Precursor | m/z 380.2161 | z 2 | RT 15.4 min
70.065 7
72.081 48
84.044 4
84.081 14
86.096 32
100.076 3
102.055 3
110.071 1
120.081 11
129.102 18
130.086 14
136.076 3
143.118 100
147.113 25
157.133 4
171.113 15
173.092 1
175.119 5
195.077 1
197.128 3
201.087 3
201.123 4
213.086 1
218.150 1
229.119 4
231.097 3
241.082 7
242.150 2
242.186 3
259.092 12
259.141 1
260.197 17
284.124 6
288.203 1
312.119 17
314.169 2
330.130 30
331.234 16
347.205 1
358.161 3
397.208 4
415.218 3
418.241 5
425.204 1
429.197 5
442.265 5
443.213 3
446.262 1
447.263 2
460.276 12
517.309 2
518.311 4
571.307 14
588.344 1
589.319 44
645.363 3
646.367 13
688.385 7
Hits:
1. AVEEAIK (0.99)
Error: +0.3 ppm
Bonds covered: 6 of 6
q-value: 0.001
Protein's organism: Pisum sativum
Observed mass: 758.418 Da
Peak annotations: immonium V 72.081; immonium E-H2O 84.044; immonium K-NH3 84.081; immonium L/I 86.096; immonium E 102.055; y1-H2O 129.102; y1-NH3 130.086; a2 143.118; y1 147.113; b2 171.113; internal EA-CO 173.092; internal EA 201.087; internal VE-CO 201.123; internal VE 229.119; internal EE-CO 231.097; internal EE-H2O 241.082; y2-H2O 242.186; internal EE 259.092; y2 260.197; internal EEA-H2O 312.119; internal EAI 314.169; internal EEA 330.130; y3 331.234; internal VEE 358.161; b4 429.197; y4-H2O 442.265; internal EEAI 443.213; y4 460.276; y5-H2O 571.307; y5 589.319; y6 688.385

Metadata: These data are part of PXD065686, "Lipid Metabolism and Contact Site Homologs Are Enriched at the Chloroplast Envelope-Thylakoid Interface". The analysed material came from Lathyrus oleraceus. Sample conditions: material: chloroplast membrane fraction; extract: sucrose gradient membrane fraction, in-gel tryptic digest. Digestion was done with trypsin. For these measurements the instrument was Orbitrap Eclipse.